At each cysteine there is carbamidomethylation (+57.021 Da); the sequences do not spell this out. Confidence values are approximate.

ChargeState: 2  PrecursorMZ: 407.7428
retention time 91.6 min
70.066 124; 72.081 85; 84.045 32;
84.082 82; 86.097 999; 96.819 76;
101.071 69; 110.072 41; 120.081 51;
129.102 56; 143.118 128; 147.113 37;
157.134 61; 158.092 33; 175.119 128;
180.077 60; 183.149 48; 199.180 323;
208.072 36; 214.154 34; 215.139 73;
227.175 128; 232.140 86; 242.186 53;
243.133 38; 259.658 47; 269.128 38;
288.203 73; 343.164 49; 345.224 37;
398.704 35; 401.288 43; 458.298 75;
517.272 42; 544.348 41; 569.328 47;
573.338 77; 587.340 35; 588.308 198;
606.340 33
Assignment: LLAGLDGR, high
Modified residues: none
Molecular formula: C35H63N11O11
Cleavages seen: 4 of 7
Neutral mass: 813.471 Da
Identified fragments:
86.097,Imm-L/I
158.092,y1-NH3
175.119,y1
199.180,a2
227.175,b2
232.140,y2
517.272,y5
588.308,y6

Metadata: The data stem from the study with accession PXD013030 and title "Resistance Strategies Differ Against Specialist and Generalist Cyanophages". Experimental condition: organism: Synechococcus; treatment: uninfected. The proteins had been digested by trypsin. Instrument = Q Exactive; fragmentation = HCD.